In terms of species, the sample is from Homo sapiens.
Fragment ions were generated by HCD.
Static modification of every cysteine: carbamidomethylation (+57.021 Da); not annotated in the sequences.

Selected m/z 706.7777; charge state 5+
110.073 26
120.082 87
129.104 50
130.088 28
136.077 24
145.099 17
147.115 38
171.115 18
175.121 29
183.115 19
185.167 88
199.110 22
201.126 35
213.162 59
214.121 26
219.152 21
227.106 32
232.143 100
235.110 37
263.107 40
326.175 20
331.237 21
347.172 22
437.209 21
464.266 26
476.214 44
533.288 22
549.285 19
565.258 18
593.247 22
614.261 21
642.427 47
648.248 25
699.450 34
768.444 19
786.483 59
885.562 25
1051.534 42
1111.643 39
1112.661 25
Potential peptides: {"TPVLSVVDM[Oxidation]HTGGEPLRIVLAGCPEVSGPTLLAK": "uncertain"}
Explained peaks: 786.483 -> y8, 129.104 -> y1-H2O, 642.427 -> y6, 1111.643 -> y11, 147.115 -> y1, 201.126 -> y2-NH3, 699.450 -> y7, 130.088 -> y1-NH3, 110.073 -> imm. H, 199.110 -> b2, 331.237 -> y3, 326.175 -> int(PEV), 171.115 -> a2